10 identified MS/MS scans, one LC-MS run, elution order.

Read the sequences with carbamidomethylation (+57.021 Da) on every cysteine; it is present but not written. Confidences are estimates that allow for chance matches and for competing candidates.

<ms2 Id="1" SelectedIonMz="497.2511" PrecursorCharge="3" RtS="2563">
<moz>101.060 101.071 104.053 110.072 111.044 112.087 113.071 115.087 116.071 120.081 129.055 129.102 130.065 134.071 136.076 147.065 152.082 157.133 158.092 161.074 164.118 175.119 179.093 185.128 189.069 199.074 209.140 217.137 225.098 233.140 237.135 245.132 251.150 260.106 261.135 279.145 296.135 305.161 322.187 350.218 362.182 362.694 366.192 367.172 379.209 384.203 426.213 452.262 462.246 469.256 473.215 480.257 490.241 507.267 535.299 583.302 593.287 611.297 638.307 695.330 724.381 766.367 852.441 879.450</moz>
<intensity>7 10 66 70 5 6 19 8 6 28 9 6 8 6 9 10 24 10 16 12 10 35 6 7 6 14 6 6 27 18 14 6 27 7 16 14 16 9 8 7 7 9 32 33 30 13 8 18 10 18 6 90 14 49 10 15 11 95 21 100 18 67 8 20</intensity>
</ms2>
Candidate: HSAALMLAGMQGFR
Estimated confidence: very high, 99%
Not ruled out: none
Precursor error: -1.0 ppm
Matched intensity: 74%
Cleavages seen: 12 of 13
Explained peaks: Imm-Q = 101.07 | Imm-M = 104.05 | Imm-H = 110.07 | Imm-R-NH3 = 112.09 | Imm-F = 120.08 | int. AL-CO = 157.13 | y1-NH3 = 158.09 | int. GM-CO = 161.07 | y1 = 175.12 | int. AL = 185.13 | int. GM = 189.07 | int. LM-CO = 217.14 | b2 = 225.10 | int. LM = 245.13 | int. MQ = 260.11 | b3 = 296.14 | y2-NH3 = 305.16 | y2 = 322.19 | y3-NH3 = 362.18 | b7 2+ = 362.69 | b4 = 367.17 | y3 = 379.21 | a5 = 452.26 | b5-H2O = 462.25 | b5 = 480.26 | y4-NH3 = 490.24 | y4 = 507.27 | a6 = 583.30 | b6-H2O = 593.29 | b6 = 611.30 | y5 = 638.31 | y6 = 695.33 | b7 = 724.38 | y7 = 766.37 | b9 = 852.44 | y8 = 879.45

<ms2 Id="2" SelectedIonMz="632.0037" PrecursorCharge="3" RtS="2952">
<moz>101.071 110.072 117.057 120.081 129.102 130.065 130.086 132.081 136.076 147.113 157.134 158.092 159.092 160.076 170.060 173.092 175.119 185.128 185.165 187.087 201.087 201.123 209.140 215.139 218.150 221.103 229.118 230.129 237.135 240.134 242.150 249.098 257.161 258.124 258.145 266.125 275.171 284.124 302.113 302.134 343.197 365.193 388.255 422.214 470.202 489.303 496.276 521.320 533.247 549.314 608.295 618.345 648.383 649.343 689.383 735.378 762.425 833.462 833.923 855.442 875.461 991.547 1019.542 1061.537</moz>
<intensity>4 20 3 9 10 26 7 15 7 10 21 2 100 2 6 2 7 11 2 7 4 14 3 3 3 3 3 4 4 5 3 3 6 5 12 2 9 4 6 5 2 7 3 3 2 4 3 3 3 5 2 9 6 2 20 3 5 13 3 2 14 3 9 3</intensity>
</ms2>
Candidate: ALVQHVNAWWAETLQK
Estimated confidence: very high, 99%
Not ruled out: none
Precursor error: -0.2 ppm
Matched intensity: 72%
Cleavages seen: 12 of 15
Explained peaks: Imm-Q = 101.07 | Imm-H = 110.07 | y1-H2O = 129.10 | y1-NH3 = 130.09 | y1 = 147.11 | a2 = 157.13 | Imm-W = 159.09 | int. AE-CO = 173.09 | b2 = 185.13 | int. AE = 201.09 | int. HV-CO = 209.14 | int. TL = 215.14 | int. AW-CO = 230.13 | int. HV = 237.14 | int. LQ = 242.15 | y2-H2O = 257.16 | int. AW = 258.12 | y2-NH3 = 258.15 | int. QH = 266.13 | y2 = 275.17 | int. AET-H2O = 284.12 | int. AET = 302.13 | int. TLQ = 343.20 | int. VQH = 365.19 | y3 = 388.26 | int. HVNA = 422.21 | y4 = 489.30 | a5 = 521.32 | b5 = 549.31 | y5 = 618.35 | b6 = 648.38 | y6 = 689.38 | b7 = 762.43 | b8 = 833.46 | y14 2+ = 855.44 | y7 = 875.46 | a9 = 991.55 | b9 = 1019.54 | y8 = 1061.54

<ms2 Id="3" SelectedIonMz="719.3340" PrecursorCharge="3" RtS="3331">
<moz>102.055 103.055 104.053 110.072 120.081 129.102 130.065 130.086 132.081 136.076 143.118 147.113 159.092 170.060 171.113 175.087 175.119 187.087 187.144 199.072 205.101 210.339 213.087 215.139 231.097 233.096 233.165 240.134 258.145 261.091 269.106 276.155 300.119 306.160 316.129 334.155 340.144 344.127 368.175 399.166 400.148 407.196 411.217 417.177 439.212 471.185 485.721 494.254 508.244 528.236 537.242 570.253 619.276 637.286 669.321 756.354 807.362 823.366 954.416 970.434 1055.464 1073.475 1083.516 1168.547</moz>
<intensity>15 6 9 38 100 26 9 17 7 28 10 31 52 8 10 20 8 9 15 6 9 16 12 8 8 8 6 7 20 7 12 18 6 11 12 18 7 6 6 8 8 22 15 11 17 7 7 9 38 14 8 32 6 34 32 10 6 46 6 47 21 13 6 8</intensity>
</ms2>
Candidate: VAMHMVSSETLFWETMEK
Estimated confidence: very high, 99%
Not ruled out: none
Precursor error: +0.6 ppm
Matched intensity: 85%
Cleavages seen: 13 of 17
Explained peaks: Imm-E = 102.06 | Imm-M = 104.05 | Imm-H = 110.07 | Imm-F = 120.08 | y1-H2O = 129.10 | y1-NH3 = 130.09 | a2 = 143.12 | y1 = 147.11 | Imm-W = 159.09 | b2 = 171.11 | int. TL-CO = 187.14 | int. TM-CO = 205.10 | int. ET-H2O = 213.09 | int. TL = 215.14 | int. ET = 231.10 | int. TM = 233.10 | y2-H2O = 258.15 | int. ME = 261.09 | int. MH = 269.11 | y2 = 276.16 | int. FW-CO = 306.16 | int. WE = 316.13 | int. FW = 334.16 | int. AMH = 340.14 | int. HMV = 368.18 | int. WET-H2O = 399.17 | int. MHM = 400.15 | y3 = 407.20 | a4 = 411.22 | int. WET = 417.18 | b4 = 439.21 | int. AMHM = 471.19 | y7 2+ = 485.72 | y4 = 508.24 | b10-H2O 2+ = 528.24 | b10 2+ = 537.24 | b5 = 570.25 | y5-H2O = 619.28 | y5 = 637.29 | b6 = 669.32 | b7 = 756.35 | y6 = 823.37 | b9-H2O = 954.42 | y7 = 970.43 | b10-H2O = 1055.46 | b10 = 1073.48 | y8 = 1083.52 | b11-H2O = 1168.55

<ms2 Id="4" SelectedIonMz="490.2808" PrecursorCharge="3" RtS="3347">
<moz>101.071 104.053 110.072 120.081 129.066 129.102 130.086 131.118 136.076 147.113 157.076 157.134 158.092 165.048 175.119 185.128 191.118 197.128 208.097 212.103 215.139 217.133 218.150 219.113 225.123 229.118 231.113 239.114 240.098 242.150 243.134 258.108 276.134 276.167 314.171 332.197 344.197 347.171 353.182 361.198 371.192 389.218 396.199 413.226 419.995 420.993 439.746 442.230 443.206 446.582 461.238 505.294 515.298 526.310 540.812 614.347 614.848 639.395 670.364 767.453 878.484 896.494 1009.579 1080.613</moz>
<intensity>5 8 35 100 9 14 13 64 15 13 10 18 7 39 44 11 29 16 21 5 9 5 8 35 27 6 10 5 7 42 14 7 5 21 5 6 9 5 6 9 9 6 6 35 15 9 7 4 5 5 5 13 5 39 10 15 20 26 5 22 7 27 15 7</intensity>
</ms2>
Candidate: LQFALEQLLHTR
Estimated confidence: very high, 99%
Not ruled out: none
Precursor error: +0.5 ppm
Matched intensity: 69%
Cleavages seen: 10 of 11
Explained peaks: Imm-Q = 101.07 | Imm-H = 110.07 | Imm-F = 120.08 | int. AL-CO = 157.13 | y1-NH3 = 158.09 | y1 = 175.12 | int. AL = 185.13 | int. FA-CO = 191.12 | int. LE-CO = 215.14 | int. FA = 219.11 | b2-NH3 = 225.12 | int. HT = 239.11 | int. EQ-H2O = 240.10 | b2 = 242.15 | int. LE = 243.13 | int. EQ = 258.11 | int. QF = 276.13 | y2 = 276.17 | int. ALE = 314.17 | int. FAL = 332.20 | int. QFA = 347.17 | int. LEQ-H2O = 353.18 | int. LEQ = 371.19 | b3 = 389.22 | y3-NH3 = 396.20 | y3 = 413.23 | y7-H2O 2+ = 439.75 | int. ALEQ = 442.23 | int. FALE = 461.24 | y8 2+ = 505.29 | y4 = 526.31 | y9 2+ = 540.81 | y10 2+ = 614.35 | y10 2+ iso1 = 614.85 | y5 = 639.40 | y6 = 767.45 | y7-H2O = 878.48 | y7 = 896.49 | y8 = 1009.58 | y9 = 1080.61

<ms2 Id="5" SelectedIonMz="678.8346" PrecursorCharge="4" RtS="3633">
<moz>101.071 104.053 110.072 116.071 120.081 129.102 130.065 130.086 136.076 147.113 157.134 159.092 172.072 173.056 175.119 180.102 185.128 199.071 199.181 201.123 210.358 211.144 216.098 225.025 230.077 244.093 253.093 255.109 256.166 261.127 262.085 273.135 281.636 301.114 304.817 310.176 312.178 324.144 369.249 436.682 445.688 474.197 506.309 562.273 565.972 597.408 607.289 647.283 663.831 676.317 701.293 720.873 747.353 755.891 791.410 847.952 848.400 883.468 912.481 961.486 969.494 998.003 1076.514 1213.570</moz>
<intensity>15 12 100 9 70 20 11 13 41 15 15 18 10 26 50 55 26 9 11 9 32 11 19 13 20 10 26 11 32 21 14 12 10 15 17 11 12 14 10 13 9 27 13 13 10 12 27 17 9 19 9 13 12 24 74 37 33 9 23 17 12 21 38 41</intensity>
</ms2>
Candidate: IM(ox)NTNGAGDGALAALLHDITANSYHR
Estimated confidence: very high, 99%
Not ruled out: none
Precursor error: +0.3 ppm
Matched intensity: 63%
Cleavages seen: 18 of 25
Explained peaks: Imm-M = 104.05 | Imm-H = 110.07 | Imm-Y = 136.08 | int. AL-CO = 157.13 | int. NG = 172.07 | int. GD = 173.06 | y1 = 175.12 | int. AL = 185.13 | int. NT = 216.10 | int. GDG = 230.08 | int. AGD = 244.09 | int. HD = 253.09 | int. ALA = 256.17 | b2 = 261.13 | int. M(ox)N = 262.09 | int. GAGD = 301.11 | y2 = 312.18 | int. LAAL = 369.25 | y4 = 562.27 | y10 2+ = 607.29 | b6 = 647.28 | y11 2+ = 663.83 | y5 = 676.32 | b7-NH3 = 701.29 | y6 = 747.35 | y13 2+ = 755.89 | y14 2+ = 791.41 | y15 2+ = 847.95 | y7 = 848.40 | y16 2+ = 883.47 | y8 = 961.49 | y18 2+ = 969.49 | y19 2+ = 998.00 | y9 = 1076.51 | y10 = 1213.57

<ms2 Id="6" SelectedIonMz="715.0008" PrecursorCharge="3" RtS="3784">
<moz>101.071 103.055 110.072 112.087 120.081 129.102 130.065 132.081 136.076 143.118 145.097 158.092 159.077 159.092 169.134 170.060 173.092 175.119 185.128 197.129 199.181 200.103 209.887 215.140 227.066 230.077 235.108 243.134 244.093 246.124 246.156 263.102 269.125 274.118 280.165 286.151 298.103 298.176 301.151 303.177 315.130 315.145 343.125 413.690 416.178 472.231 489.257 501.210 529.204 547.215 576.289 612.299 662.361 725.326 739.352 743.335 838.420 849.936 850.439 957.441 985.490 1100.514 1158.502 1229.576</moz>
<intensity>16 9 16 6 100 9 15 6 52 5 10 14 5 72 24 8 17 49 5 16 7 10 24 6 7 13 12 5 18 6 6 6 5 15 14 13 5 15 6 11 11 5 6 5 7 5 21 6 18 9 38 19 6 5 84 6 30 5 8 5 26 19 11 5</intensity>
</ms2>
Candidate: WSDGTPVTAQDFVYSWQR
Estimated confidence: very high, 99%
Not ruled out: none
Precursor error: -0.0 ppm
Matched intensity: 81%
Cleavages seen: 11 of 17
Explained peaks: Imm-Q = 101.07 | Imm-R-NH3 = 112.09 | Imm-F = 120.08 | Imm-Y = 136.08 | int. TA-CO = 145.10 | y1-NH3 = 158.09 | int. GT = 159.08 | Imm-W = 159.09 | int. PV-CO = 169.13 | int. TA = 173.09 | y1 = 175.12 | int. PV = 197.13 | int. AQ = 200.10 | int. DF-CO = 235.11 | int. QD = 244.09 | a2 = 246.12 | int. DF = 263.10 | b2 = 274.12 | int. TPV-H2O = 280.17 | y2-NH3 = 286.15 | int. TPV = 298.18 | int. TAQ = 301.15 | y2 = 303.18 | int. AQD = 315.13 | int. WQ = 315.15 | int. TAQD = 416.18 | y3-NH3 = 472.23 | y3 = 489.26 | b5-H2O = 529.20 | b5 = 547.22 | y4 = 576.29 | int. PVTAQD = 612.30 | b7-H2O = 725.33 | y5 = 739.35 | b7 = 743.34 | y6 = 838.42 | y7 = 985.49 | y8 = 1100.51 | b11 = 1158.50

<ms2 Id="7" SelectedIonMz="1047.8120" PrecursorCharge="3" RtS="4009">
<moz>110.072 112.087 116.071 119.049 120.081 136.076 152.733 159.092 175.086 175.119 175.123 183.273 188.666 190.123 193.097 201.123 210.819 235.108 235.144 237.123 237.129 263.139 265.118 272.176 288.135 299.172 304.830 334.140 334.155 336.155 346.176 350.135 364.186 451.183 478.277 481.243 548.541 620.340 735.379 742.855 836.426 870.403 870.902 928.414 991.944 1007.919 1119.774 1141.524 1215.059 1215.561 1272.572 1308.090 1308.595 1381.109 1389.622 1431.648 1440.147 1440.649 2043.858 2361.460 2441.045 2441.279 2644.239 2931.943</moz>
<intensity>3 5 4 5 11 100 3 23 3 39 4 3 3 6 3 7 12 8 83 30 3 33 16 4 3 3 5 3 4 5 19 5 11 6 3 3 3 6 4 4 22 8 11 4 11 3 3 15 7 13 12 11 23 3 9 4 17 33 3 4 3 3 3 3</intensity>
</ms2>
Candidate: YVTYADFWIQDQEYRDPDTGQLFDR
Estimated confidence: high, 90%
Not ruled out: none
Precursor error: -0.3 ppm
Matched intensity: 85%
Cleavages seen: 11 of 24
Explained peaks: Imm-R-NH3 = 112.09 | Imm-F = 120.08 | Imm-Y = 136.08 | Imm-W = 159.09 | y1 = 175.12 | int. VT = 201.12 | int. YA = 235.11 | a2 = 235.14 | int. TY-CO = 237.12 | b2 = 263.14 | int. TY = 265.12 | int. GQL = 299.17 | int. ADF = 334.14 | int. FW = 334.16 | int. TYA = 336.16 | b3-H2O = 346.18 | int. YAD = 350.14 | b3 = 364.19 | int. TYAD = 451.18 | y6 = 735.38 | y7 = 836.43 | y14 2+ = 870.40 | y14 2+ iso1 = 870.90 | y16 2+ = 991.94 | y18 2+ = 1141.52 | y19 2+ = 1215.06 | y19 2+ iso1 = 1215.56 | y20 2+ = 1272.57 | y21 2+ = 1308.09 | y21 2+ iso1 = 1308.60 | y22-NH3 2+ = 1381.11 | y22 2+ = 1389.62 | y23 2+ = 1440.15 | y23 2+ iso1 = 1440.65

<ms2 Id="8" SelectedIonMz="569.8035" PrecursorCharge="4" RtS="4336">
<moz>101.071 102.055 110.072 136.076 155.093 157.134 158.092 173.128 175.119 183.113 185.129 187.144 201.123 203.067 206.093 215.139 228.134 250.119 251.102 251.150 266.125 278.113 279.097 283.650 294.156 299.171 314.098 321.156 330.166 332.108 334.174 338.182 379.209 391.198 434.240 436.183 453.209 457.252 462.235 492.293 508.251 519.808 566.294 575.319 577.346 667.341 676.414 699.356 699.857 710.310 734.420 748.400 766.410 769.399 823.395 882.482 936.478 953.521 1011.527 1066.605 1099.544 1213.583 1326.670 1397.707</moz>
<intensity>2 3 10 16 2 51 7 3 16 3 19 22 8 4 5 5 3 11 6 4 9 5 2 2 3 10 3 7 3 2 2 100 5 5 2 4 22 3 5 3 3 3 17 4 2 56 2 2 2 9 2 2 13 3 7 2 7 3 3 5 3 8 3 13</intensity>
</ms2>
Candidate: ALNYLIHQLESDIVTIDYR
Estimated confidence: very high, 99%
Not ruled out: none
Precursor error: +0.0 ppm
Matched intensity: 88%
Cleavages seen: 13 of 18
Explained peaks: Imm-Q = 101.07 | Imm-E = 102.06 | Imm-H = 110.07 | Imm-Y = 136.08 | a2 = 157.13 | y1-NH3 = 158.09 | int. VT-CO = 173.13 | y1 = 175.12 | int. VT-H2O = 183.11 | b2 = 185.13 | int. TI-CO = 187.14 | int. VT = 201.12 | int. SD = 203.07 | int. TI = 215.14 | int. LN = 228.13 | int. NY-CO = 250.12 | int. DY-CO = 251.10 | int. IH = 251.15 | int. HQ = 266.13 | int. NY = 278.11 | int. DY = 279.10 | y4 2+ = 283.65 | b3 = 299.17 | int. ESD-H2O = 314.10 | y2-NH3 = 321.16 | int. LES = 330.17 | int. ESD = 332.11 | y5 2+ = 334.17 | y2 = 338.18 | int. IHQ = 379.21 | int. LNY = 391.20 | a4 = 434.24 | y3-NH3 = 436.18 | y3 = 453.21 | b4 = 462.24 | int. LIHQ = 492.29 | int. HQLE = 508.25 | y4 = 566.29 | b5 = 575.32 | y5 = 667.34 | b12 2+ = 699.36 | b12 2+ iso1 = 699.86 | y6-H2O = 748.40 | y6 = 766.41 | b8 = 953.52 | b9 = 1066.61 | b12 = 1397.71

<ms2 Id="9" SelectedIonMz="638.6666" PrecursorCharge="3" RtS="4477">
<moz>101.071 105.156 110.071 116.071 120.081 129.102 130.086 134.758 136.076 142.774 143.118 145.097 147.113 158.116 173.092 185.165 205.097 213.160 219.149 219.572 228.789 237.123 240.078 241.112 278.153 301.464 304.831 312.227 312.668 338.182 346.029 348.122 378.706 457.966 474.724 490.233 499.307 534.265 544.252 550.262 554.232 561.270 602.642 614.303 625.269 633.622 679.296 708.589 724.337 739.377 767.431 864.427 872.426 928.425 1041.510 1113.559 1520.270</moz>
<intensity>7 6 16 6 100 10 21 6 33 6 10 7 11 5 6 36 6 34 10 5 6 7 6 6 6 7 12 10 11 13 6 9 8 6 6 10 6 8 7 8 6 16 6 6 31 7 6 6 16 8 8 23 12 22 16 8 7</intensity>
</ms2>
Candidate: IVVFNNSVLGFVAM(ox)EMK
Estimated confidence: high, 95%
Not ruled out: none
Precursor error: -0.6 ppm
Matched intensity: 56%
Cleavages seen: 10 of 16
Explained peaks: Imm-F = 120.08 | y1-H2O = 129.10 | y1-NH3 = 130.09 | y1 = 147.11 | a2 = 185.17 | int. GF = 205.10 | b2 = 213.16 | y2 = 278.15 | b3 = 312.23 | int. AM(ox)E = 348.12 | y4-CH4SO = 490.23 | y4 = 554.23 | y5-CH4SO = 561.27 | y11 2+ = 614.30 | y5 = 625.27 | y6 = 724.34 | y8-CH4SO = 864.43 | y8 = 928.43 | y9 = 1041.51

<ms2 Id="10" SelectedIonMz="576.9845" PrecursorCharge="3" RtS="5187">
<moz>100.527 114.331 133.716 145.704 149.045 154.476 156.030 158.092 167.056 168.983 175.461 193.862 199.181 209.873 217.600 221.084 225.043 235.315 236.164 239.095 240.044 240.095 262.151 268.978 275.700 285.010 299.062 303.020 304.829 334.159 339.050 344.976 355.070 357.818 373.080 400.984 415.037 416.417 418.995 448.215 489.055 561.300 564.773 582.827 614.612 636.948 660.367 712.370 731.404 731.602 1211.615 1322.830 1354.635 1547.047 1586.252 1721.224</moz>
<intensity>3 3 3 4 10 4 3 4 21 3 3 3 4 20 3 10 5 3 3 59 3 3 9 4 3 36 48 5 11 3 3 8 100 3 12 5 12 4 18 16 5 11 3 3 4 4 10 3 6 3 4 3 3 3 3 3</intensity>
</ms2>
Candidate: LLDSLEDIVAVLGESR
Estimated confidence: high, 90%
Not ruled out: none
Precursor error: +0.7 ppm
Matched intensity: 11%
Cleavages seen: 5 of 15
Explained peaks: y1-NH3 = 158.09 | a2 = 199.18 | y2 = 262.15 | y4 = 448.22 | y5 = 561.30 | y6 = 660.37 | y7 = 731.40

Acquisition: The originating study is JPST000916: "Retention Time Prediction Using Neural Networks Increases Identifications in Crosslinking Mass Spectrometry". The sample was taken from Escherichia coli. The study develops a neural network (xiRT) to predict chromatographic retention times of crosslinked peptides and uses them to rescore crosslink identifications. Data come from a DSS-crosslinked E. coli lysate separated by SEC, SCX, hSAX and reversed-phase chromatography, and from a crosslinked Fanconi anaemia monoubiquitin ligase complex separated by SCX and reversed phase. Sample conditions: strain: K-12 BW25113; material: cell lysate (soluble high molecular weight proteome); treatment: crosslinked with disuccinimidyl suberate; extract: SEC fractions pooled, SCX and hSAX fractionation; fraction: SCX 18, hSAX 10. Digestion enzyme: trypsin. MS/MS acquired on Q Exactive.